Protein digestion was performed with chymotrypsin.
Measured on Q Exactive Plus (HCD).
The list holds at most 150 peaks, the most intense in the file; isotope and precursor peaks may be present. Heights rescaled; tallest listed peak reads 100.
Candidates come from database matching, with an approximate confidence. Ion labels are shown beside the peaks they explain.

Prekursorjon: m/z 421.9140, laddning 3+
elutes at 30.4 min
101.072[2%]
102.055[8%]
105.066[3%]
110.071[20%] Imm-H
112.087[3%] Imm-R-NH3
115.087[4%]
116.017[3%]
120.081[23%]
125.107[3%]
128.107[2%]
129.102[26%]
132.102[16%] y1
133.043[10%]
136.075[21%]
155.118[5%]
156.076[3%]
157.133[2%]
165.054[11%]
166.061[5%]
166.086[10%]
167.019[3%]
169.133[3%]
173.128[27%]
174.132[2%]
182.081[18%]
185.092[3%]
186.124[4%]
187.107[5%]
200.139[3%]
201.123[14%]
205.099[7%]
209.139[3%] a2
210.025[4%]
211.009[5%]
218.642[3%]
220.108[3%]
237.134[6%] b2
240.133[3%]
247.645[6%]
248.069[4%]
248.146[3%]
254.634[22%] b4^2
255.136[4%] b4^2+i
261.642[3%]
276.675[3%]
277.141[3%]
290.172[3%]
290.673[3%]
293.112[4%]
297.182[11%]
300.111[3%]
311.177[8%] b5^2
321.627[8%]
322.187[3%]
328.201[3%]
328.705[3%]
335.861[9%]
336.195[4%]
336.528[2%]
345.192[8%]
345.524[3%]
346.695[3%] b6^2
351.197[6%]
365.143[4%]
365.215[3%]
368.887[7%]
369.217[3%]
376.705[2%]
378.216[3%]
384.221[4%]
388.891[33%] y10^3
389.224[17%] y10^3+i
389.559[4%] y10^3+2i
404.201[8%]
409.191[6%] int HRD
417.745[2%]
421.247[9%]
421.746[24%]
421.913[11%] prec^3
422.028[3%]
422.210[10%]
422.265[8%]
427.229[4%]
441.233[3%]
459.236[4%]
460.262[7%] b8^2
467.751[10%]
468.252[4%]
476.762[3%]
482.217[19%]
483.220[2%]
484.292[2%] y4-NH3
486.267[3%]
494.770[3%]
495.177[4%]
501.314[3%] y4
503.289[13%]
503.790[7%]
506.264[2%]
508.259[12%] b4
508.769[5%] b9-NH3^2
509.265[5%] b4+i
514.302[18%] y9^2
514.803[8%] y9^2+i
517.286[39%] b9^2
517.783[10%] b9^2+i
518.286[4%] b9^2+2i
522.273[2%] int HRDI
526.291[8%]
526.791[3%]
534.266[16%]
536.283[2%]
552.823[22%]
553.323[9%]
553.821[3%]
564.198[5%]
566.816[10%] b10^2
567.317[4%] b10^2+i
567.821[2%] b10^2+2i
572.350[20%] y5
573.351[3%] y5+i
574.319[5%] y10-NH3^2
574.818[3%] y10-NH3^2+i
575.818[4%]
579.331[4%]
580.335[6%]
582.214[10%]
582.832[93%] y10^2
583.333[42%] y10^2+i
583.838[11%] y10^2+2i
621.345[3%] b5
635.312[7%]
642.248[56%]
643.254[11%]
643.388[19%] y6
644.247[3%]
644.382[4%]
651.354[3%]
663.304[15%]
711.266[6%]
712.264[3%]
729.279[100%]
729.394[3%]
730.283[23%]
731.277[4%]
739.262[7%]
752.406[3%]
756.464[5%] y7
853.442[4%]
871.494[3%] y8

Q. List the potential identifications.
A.
- VHRDIAARNVL (confidence 90%)
- VHRDLAARNVL (confidence 10%)
I/L variants: identical fragment masses.